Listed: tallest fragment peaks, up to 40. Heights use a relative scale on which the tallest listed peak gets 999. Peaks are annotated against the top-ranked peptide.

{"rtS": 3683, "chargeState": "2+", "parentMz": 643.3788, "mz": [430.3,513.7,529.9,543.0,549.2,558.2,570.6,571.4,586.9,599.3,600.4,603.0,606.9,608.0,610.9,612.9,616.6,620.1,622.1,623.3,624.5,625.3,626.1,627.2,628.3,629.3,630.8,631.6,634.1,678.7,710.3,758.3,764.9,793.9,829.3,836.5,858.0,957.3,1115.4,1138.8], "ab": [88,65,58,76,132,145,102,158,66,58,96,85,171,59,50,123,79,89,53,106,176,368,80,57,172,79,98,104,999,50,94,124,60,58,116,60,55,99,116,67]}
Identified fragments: {"y4": 430.3, "y11++": 529.9, "y12-H2O++": 549.2, "y6": 558.2, "b7-H2O": 623.3, "y7-NH3": 628.3, "y7-NH3 13C": 629.3, "precursor-H2O++": 634.1, "b8-H2O": 710.3, "y8": 758.3, "y9": 829.3, "y10": 957.3, "y12": 1115.4}
Match: AVGTQALSGAGLLK
How sure: probable
Mods: none
Chemical formula: C56H100N16O18
Calculated monoisotopic mass: 1284.7402 Da
Intensity explained: 48%
Bond coverage: 7 of 13
Neutral mass: 1284.743 Da
Stretches of unproven order: A1-V2, L7-S8, G9-A10, G11-K14

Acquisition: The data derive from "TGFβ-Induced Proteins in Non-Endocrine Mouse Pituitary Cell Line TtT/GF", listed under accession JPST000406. Sample species: Mus musculus. Sample conditions: strain: TtT/GF; material: cultured cells; silac mix: vehicle (light) and SB431542 TGFβ receptor I inhibitor (heavy); fraction: fraction 23. Protease used: trypsin. What were the spectra measured on? LTQ Orbitrap. Low-resolution MS/MS; allow 0.5 m/z on fragment masses.